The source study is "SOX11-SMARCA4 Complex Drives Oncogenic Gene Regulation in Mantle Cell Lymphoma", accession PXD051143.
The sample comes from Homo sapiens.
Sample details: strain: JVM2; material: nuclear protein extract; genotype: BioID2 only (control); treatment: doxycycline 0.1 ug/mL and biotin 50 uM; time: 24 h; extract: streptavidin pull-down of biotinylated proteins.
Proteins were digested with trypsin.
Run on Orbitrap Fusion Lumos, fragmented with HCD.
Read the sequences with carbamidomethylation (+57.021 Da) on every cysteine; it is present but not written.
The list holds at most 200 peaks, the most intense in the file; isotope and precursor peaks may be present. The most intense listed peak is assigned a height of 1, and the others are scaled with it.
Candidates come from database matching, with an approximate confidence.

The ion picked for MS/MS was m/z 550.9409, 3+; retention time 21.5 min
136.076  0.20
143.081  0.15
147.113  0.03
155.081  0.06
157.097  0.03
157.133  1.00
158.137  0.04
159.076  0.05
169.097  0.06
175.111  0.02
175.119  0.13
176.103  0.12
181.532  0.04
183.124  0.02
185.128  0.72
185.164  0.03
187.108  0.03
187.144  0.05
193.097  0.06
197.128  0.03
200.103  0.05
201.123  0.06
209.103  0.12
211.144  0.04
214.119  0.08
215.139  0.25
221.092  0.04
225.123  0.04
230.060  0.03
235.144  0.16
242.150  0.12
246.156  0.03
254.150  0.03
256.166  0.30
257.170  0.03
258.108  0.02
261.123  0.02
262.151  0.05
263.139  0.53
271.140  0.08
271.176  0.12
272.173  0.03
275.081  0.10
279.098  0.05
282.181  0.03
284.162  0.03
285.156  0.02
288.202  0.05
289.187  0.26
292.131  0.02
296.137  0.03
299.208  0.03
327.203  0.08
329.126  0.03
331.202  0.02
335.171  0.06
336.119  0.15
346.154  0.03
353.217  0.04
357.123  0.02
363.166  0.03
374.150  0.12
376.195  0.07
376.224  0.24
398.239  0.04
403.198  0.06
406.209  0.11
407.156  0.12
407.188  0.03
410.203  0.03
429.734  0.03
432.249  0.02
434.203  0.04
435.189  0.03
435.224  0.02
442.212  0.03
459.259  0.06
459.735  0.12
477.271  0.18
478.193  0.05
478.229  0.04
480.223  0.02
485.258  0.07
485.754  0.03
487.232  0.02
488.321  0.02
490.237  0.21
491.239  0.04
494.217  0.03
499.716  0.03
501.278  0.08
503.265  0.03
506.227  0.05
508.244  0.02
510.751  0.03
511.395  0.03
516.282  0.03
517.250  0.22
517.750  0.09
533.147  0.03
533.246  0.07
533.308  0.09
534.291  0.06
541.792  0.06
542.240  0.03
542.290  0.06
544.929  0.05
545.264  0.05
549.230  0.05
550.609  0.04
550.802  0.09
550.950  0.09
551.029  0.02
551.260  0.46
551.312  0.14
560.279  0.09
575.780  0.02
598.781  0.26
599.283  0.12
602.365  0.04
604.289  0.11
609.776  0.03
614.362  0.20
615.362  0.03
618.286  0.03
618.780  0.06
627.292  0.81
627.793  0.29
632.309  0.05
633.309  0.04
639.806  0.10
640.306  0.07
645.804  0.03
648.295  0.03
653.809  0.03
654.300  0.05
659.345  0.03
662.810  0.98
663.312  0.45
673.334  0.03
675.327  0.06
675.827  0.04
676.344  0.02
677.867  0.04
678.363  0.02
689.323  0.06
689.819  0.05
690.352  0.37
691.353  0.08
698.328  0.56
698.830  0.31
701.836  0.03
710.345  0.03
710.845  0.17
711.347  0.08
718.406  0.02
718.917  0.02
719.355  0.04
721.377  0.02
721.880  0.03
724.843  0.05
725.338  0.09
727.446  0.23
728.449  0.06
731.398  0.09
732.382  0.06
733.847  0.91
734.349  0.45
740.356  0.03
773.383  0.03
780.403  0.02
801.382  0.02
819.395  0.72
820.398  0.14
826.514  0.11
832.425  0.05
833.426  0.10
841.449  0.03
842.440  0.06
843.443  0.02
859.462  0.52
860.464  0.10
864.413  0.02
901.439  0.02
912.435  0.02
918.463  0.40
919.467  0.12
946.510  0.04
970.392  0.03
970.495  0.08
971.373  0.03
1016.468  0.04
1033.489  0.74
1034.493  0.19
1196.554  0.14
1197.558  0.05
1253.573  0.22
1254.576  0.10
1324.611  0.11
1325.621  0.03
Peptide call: no reliable match
Neutral mass: 1649.801 Da